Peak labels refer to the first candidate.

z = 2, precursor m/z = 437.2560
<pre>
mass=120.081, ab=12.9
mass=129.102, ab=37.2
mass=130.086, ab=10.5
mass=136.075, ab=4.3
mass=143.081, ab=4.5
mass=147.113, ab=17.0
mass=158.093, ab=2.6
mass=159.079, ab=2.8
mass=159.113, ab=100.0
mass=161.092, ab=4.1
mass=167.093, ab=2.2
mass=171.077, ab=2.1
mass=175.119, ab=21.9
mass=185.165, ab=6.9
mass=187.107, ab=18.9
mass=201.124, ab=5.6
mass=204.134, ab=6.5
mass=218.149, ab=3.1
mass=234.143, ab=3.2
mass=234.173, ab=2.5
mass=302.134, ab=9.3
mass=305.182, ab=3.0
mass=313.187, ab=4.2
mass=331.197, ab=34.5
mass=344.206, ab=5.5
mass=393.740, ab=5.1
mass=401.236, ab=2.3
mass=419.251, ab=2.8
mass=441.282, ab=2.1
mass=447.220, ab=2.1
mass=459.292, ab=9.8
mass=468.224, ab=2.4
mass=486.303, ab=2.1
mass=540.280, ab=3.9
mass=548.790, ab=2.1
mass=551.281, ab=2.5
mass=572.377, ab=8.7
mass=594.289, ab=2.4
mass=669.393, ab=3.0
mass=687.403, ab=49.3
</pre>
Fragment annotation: 147.113 = y1 +K; 234.143 = y2 +S; 331.197 = y3 +P; 459.292 = y4 +K; 572.377 = y5 +I; 687.403 = y6 +D; 344.206 = y6 2+; 393.740 = y7 2+ +V; 187.107 = b2 +SV; 302.134 = b3 +D; 129.102 = y1-H2O; 130.086 = y1-NH3; 313.187 = y3-H2O; 441.282 = y4-H2O; 669.393 = y6-H2O; 159.113 = a2
Ranking: {"SVDIKPSK": "near certain, 99%"}
Calculated monoisotopic mass: 872.4967 Da
Backbone bonds with an ion: 7 of 7
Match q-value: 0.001
Source protein: Vitellogenin domain-containing protein (pum2, A0A8C4GTF6)
Protein's organism: Dicentrarchus labrax
Measured neutral mass: 872.497 Da

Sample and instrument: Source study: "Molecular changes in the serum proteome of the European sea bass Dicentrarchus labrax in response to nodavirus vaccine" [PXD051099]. The sample was prepared from Dicentrarchus labrax. Sample conditions: material: blood serum. Enzymatic digestion was performed using trypsin. The experiment used Orbitrap Exploris 480 as its mass spectrometer.